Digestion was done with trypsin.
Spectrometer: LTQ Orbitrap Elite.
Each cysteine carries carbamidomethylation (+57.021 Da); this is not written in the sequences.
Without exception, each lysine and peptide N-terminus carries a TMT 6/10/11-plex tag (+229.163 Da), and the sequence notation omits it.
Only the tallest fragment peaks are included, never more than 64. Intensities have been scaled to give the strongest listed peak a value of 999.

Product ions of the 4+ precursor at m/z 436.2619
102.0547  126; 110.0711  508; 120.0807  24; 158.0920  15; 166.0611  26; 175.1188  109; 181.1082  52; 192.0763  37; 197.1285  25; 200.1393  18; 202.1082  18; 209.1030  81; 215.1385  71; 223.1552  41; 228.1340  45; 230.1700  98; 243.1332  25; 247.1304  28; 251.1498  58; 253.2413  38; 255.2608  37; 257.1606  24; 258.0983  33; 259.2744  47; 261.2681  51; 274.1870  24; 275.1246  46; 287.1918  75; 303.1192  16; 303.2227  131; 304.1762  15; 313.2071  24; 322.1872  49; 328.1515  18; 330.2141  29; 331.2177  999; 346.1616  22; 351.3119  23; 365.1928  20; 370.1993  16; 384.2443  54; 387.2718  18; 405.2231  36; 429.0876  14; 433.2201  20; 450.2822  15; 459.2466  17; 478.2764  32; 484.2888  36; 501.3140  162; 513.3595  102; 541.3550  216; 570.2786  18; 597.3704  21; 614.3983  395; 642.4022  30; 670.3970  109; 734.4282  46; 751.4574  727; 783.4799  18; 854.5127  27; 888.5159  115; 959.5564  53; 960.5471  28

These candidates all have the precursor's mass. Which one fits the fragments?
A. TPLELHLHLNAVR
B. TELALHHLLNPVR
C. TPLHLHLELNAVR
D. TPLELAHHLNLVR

The answer is D.

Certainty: 0.99
Annotated peaks:
331.2177,b1
751.4574,y6
110.0711,imm H
614.3983,y5
541.3550,b3
501.3140,y4
303.2227,a1
102.0547,imm E
888.5159,y7
175.1188,y1
670.3970,b4
513.3595,a3
230.1700,cleaved tag
209.1030,internal AH
215.1385,internal LE-CO
251.1498,internal HL
959.5564,y8
181.1082,internal AH-CO
322.1872,internal LAH
275.1246,internal HH
734.4282,y6-NH3
228.1340,internal LN
223.1552,internal HL-CO
484.2888,y4-NH3
478.2764,internal HLNL
642.4022,a4
247.1304,internal HH-CO
854.5127,b6
243.1332,internal LE
257.1606,y2-NH3
274.1870,y2
346.1616,internal AHH
597.3704,y5-NH3
365.1928,internal HLN
783.4799,b5
200.1393,internal LN-CO
387.2718,y3
459.2466,internal LAHH
158.0920,y1-NH3